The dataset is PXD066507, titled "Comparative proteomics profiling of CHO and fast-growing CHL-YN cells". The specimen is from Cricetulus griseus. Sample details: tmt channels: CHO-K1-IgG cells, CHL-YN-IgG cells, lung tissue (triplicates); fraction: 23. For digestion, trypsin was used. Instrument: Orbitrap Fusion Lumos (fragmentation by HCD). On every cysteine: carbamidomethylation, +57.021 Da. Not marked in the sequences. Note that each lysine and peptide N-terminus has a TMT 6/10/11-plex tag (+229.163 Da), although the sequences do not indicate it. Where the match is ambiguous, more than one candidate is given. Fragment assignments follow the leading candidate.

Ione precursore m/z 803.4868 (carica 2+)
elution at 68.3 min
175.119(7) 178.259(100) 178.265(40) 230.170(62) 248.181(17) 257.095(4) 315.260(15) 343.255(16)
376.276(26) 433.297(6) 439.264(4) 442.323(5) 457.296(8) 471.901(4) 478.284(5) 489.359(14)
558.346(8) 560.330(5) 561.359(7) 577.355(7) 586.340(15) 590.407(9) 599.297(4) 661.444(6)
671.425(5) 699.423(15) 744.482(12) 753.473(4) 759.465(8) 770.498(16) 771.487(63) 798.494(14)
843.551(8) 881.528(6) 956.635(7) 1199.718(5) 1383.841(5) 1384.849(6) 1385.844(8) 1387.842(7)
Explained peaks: 230.170 = tag ion, 315.260 = a1, 343.255 = b1, 376.276 = y1, 457.296 = b2, 489.359 = y2, 558.346 = a3, 586.340 = b3, 590.407 = y3, 661.444 = y4, 671.425 = a4, 699.423 = b4, 744.482 = y5-CH4SO, 770.498 = a5, 771.487 = precursor-CH4SO^2+, 798.494 = b5, 843.551 = y6-CH4SO, 881.528 = b6-CH4SO, 956.635 = y7-CH4SO, 1199.718 = y9-CH4SO
Best candidate: INELVM[Oxidation]ATLK, probability 0.99
PTMs: oxidation on M6; Chemical formula: C66[13C]8H130N14[15N]2O20S; Mass error: +0.8 ppm; Intensity explained: 57%; Backbone bonds with an ion: 9 of 9; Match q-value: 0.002; From protein: Ubiquinol-cytochrome-c reductase complex assembly factor 3 (LOC100751590, G3I061); Protein positions: 56-65; Measured neutral mass: 1604.959 Da; Stretches of unproven order: none